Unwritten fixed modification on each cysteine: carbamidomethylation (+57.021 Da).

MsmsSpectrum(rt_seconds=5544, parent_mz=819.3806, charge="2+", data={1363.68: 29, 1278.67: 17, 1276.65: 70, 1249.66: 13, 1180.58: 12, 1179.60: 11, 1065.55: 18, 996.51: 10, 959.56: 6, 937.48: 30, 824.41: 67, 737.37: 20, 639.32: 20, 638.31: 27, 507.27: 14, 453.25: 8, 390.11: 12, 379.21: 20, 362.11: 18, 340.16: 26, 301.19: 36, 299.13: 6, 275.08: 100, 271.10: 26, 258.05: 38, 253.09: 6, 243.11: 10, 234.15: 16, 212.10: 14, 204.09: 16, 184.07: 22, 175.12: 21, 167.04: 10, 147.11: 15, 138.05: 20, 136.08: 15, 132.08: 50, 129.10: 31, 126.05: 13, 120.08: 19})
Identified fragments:
175.12	y1 +R
379.21	y3 +GF
507.27	y4 +Q
638.31	y5 +M
737.37	y6 +V
824.41	y7 +S
937.48	y8 +L
1065.55	y9 +Q
1179.60	y10 +N
1276.65	y11 +P
1363.68	y12 +S
275.08	b2 +NC
362.11	b3 +S
258.05	b2-NH3
212.10	internal PN
243.11	internal NQ
299.13	internal SPN
340.16	internal PNQ
453.25	internal PNQL
120.08	imm F
Likeliest peptide: NCSPNQLSVMQGFR
P(correct): 99%
Could also be: none in contention
PTMs: only the fixed ones | Elemental formula: C67H108N22O22S2 | Error: +1.0 ppm | Protein: Pectin acetylesterase (LOC100781246, I1MMH5) | Taxon: Glycine max | Measured neutral mass: 1636.747 Da | Stretches of unproven order: N1-C2, G12-F13

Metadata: The sample derives from Glycine max. The sample was digested using trypsin. Instrument used: Q Exactive HF.